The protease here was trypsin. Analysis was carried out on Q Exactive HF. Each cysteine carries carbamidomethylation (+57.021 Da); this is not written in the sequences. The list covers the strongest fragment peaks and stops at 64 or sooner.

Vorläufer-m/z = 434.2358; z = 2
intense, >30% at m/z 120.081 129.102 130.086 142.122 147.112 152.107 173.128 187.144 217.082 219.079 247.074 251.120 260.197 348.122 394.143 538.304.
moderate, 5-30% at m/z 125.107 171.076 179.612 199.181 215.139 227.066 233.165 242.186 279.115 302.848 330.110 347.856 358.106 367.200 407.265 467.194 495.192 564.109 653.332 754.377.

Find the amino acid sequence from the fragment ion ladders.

The precursor, m/z 434.2358 with charge state 2+, has neutral mass 866.457 Da.

y ladder (C-terminus first), start = water + proton (19.018):
y1 147.112: +128.094 = K
y2 260.197: +113.085 = L/I
y3 407.265: +147.068 = F
y4 538.304: +131.039 = M
y5 653.332: +115.028 = D
y6 754.377: +101.045 = T
Delta mass, final y ion to intact peptide (MH+): 113.09 = L/I

Assigned peptide LTDMFIK, theoretical mass 866.457 Da. Caveat: nothing in these steps tells L from I.

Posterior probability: 0.99
Fragment ions: imm(F) at 120.081; y1-H2O at 129.102; y1-NH3 at 130.086; y1 at 147.112; a2 at 187.144; b2 at 215.139; y2-H2O at 242.186; y2 at 260.197; TDM-H2O internal at 330.110; TDM internal at 348.122; DMF internal at 394.143; y3 at 407.265; TDMF internal at 495.192; y4 at 538.304; y5 at 653.332; y6 at 754.377